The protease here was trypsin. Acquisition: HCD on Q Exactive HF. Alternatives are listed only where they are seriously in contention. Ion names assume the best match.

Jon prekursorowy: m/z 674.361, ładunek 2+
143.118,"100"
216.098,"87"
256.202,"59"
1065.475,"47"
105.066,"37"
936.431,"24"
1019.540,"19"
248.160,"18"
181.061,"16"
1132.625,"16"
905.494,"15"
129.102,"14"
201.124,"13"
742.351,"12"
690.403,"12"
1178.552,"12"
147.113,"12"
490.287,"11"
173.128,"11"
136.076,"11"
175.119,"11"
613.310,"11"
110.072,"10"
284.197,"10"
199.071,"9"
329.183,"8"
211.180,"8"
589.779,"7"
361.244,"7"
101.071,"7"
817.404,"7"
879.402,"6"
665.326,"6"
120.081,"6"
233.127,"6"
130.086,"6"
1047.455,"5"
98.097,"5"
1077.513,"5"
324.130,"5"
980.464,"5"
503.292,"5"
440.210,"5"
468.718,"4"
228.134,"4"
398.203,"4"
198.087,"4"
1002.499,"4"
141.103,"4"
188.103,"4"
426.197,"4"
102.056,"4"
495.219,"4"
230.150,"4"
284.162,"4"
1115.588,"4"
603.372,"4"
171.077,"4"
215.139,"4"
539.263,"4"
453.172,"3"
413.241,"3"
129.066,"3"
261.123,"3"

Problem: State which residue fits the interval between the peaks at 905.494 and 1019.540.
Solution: The separation is 114.046, consistent with asparagine (N) at residue mass 114.043.

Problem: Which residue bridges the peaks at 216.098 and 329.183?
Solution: A gap of 113.085 fits leucine or isoleucine (L/I), residue mass 113.084.

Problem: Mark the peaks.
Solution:
ion	m/z
imm Q	101.071
imm E	102.056
y1-H2O	129.102
y1-NH3	130.086
y1	147.113
a2	188.103
b2-H2O	198.087
b2-NH3	199.071
b2	216.098
y2-H2O	230.150
y2	248.160
b3	329.183
y3	361.244
b4-NH3	426.197
y4	490.287
y5	603.372
y6	690.403
y8	905.494
y9	1019.540
y10-NH3	1115.588
y10	1132.625

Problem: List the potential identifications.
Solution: SQLNSQSIEITK (99%)

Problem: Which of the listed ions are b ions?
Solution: b2 and b3.

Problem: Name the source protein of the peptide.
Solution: General vesicular transport factor p115 (A0A480JSR1), residues 811 to 822; it is shared, with other genes numbering 9.

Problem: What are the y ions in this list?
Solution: y1, y2, y3, y4, y5, y6, y8, y9 and y10.

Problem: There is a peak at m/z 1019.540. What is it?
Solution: The signal at m/z 1019.540 is annotated y9: the last 9 residues (NSQSIEITK), charge 1+.